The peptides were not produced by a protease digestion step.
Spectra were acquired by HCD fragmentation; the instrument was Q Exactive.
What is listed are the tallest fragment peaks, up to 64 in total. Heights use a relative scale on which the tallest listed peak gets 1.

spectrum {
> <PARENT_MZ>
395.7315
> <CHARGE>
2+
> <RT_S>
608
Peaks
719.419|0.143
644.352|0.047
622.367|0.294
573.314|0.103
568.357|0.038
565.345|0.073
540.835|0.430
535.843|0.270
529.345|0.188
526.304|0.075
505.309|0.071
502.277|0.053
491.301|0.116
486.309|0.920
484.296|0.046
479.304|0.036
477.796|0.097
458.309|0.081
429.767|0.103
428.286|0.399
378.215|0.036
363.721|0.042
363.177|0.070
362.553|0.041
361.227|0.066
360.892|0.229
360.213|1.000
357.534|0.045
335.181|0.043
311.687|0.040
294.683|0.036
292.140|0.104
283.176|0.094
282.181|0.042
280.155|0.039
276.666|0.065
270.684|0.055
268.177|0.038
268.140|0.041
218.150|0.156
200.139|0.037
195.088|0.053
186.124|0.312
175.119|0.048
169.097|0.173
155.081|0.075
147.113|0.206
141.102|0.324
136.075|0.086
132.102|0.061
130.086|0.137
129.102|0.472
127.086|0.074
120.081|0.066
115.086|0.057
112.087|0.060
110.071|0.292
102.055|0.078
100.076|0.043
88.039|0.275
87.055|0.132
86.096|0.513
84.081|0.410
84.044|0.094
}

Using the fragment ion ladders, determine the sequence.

The precursor appears at m/z 395.7315 with charge 2+; its neutral mass is 789.448 Da.

y ladder from the C-terminus, baseline water + proton = 19.018:
y1 147.113: +128.095 = K
y2 218.150: +71.037 = A
y4 428.286: +210.136 = perhaps L/I + P (order unknown)
y5 565.345: +137.059 = H
y6 622.367: +57.022 = G
y7 719.419: +97.052 = P
Spacing between the final y ion and MH+: 71.04 = A

b series, reading in from the N-terminus, initial value a proton (1.007):
b2 169.097: +168.090 = perhaps A + P (order unknown)
b4 363.177: +194.080 = perhaps G + H (order unknown)
b6 573.314: +210.137 = perhaps L/I + P (order unknown)
b7 644.352: +71.038 = A
Taking water and the last b ion from MH+ leaves 128.09 = K

That gives APGH(210.137 Da)AK; these steps do not settle the rest.

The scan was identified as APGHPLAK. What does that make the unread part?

210.137 = PL (calculated 210.137)
Its calculated mass is 789.450 Da, and the precursor gives 789.448.

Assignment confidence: 0.99
Identified fragments: 147.113 y1; 218.150 y2; 428.286 y4; 565.345 y5; 283.176 y5(2+); 622.367 y6; 311.687 y6(2+); 719.419 y7; 360.213 y7(2+); 169.097 b2; 363.177 b4; 573.314 b6; 644.352 b7; 129.102 y1-H2O; 130.086 y1-NH3; 200.139 y2-H2O; 141.102 a2; 335.181 a4; 127.086 internal-PG-CO; 155.081 internal-PG; 195.088 internal-GH; 282.181 internal-PLA; 292.140 internal-PGH; 502.277 internal-PGHPL; 84.081 K-NH3 immonium; 86.096 L/I immonium; 110.071 H immonium